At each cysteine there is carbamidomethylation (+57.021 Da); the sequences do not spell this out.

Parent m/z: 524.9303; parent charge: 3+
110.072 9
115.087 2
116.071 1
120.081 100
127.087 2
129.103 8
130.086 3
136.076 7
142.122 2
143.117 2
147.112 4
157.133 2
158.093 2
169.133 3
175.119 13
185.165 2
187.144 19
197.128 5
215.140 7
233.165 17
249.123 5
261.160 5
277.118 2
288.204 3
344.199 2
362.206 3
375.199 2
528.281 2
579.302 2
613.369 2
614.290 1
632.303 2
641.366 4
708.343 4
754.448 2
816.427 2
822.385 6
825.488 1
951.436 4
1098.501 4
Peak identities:
y1 175.119
y2 288.204
y5 579.302
y6 708.343
y7 822.385
y8 951.436
y9 1098.501
b2 261.160
b3 362.206
y1-NH3 158.093
b3-H2O 344.199
a2 233.165
internal LT-CO 187.144
internal LT-H2O 197.128
internal LT 215.140
internal FE-CO 249.123
internal FE 277.118
H immonium 110.072
F immonium 120.081
Peptide matches:
- FLTLFENEN(-nh3)GHIR (prob. 0.65)
- anything else (prob. 0.35)
Precursor neutral mass: 1571.769 Da

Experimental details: The enzyme used for digestion was trypsin. Fragmented by HCD.